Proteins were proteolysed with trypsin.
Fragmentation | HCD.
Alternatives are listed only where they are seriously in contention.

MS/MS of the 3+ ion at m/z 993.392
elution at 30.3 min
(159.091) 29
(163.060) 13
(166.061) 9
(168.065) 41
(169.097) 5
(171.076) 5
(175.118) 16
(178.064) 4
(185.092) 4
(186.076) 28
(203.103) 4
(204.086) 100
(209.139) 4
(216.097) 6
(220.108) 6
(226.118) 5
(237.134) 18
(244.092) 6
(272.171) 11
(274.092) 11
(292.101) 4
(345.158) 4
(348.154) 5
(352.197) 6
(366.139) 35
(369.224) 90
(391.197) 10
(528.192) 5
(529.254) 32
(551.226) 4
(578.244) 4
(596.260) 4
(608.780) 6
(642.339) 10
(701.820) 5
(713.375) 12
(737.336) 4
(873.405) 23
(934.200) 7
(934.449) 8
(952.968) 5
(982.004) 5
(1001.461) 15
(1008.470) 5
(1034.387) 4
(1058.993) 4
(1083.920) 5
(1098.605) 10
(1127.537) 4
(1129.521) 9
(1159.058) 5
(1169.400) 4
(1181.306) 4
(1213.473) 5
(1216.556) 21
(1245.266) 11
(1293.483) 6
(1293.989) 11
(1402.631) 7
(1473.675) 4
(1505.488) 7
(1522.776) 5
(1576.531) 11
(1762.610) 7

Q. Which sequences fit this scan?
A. TTYTEC(cam)C(cam)C(cam)QDGEAWSQQC(cam)ALC(cam)PPR
Conf.: near certain, 99%

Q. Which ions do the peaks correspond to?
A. y3 at 369.224; y4 at 529.254; imm W at 159.091; y7 at 873.405; y10 at 1216.556; y1 at 175.118; y8 at 1001.461; y6 at 713.375; b13 at 1576.531; y2 at 272.171; y5 at 642.339; y9 at 1129.521; b12 at 1505.488; y11 at 1402.631; b14 at 1762.610; int QD at 244.092; y3-NH3 at 352.197; int SQ at 216.097; y10^2+ at 608.780; b3-H2O at 348.154; y11^2+ at 701.820; int C(cam)AL at 345.158; b2 at 203.103; b5 at 596.260; y12 at 1473.675; y12^2+ at 737.336; b2-H2O at 185.092; b5-H2O at 578.244

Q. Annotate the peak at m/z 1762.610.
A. The peak at m/z 1762.610 belongs to b14, i.e. the first 14 residues (TTYTECCCQDGEAW), charge 1+.

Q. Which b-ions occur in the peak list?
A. b2, b5, b12, b13 and b14.

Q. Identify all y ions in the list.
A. y1, y2, y3, y4, y5, y6, y7, y8, y9, y10, y11 and y12.